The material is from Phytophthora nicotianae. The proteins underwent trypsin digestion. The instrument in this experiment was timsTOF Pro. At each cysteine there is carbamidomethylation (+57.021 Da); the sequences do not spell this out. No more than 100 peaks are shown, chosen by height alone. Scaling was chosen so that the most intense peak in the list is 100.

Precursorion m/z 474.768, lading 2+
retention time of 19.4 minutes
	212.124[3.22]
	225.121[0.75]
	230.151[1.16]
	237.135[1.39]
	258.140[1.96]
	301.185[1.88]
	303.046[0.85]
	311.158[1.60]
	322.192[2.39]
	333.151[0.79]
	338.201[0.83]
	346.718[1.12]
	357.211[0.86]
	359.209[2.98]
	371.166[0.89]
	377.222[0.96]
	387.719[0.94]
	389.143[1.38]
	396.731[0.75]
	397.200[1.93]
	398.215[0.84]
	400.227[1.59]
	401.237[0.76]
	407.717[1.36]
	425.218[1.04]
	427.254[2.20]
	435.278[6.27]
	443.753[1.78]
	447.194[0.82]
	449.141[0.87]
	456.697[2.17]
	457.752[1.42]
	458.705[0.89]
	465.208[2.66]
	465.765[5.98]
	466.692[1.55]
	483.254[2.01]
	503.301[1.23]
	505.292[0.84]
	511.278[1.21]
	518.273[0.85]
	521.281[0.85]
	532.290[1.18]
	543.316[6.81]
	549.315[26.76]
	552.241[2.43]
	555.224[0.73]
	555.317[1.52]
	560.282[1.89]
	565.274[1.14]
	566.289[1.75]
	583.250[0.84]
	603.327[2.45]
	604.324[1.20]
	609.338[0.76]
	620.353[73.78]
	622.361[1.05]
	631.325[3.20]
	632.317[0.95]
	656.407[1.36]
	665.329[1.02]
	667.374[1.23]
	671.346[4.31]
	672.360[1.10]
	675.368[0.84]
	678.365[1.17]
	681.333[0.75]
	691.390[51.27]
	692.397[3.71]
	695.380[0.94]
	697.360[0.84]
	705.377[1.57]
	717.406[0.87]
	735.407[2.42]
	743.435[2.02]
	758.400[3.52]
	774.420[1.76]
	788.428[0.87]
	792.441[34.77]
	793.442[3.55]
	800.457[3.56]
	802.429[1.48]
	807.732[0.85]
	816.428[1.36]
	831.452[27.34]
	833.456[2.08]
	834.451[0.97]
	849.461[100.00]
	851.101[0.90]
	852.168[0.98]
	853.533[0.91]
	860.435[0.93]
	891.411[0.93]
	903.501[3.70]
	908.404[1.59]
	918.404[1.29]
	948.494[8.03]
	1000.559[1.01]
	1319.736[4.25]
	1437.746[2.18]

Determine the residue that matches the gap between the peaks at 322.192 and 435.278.
A difference of 113.086 is observed; it matches leucine or isoleucine (L/I), residue mass 113.084.

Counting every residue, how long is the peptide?
A total of 9 residues.

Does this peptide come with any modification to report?
The answer is no.

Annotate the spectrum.
y2 322.192
y3 435.278
y4 549.315
y5 620.353
y6 691.390
y7 792.441
y7^2 396.731
y8 849.461
b3 258.140
b5 400.227
b8 774.420
y4-NH3 532.290
y5-NH3 603.327
y7-H2O^2 387.719
y8-H2O 831.452
b7-H2O 609.338
a3 230.151
p-H2O^2 465.765
y6 isotope 692.397
y7 isotope 793.442

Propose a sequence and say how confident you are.
VGTAANLFR, high, 99%

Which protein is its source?
Proteasome subunit beta (AM587_10004878, A0A0W8D518), residues 96 to 104; the same sequence is also encoded elsewhere (other genes: 1).

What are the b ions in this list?
b3, b5 and b8.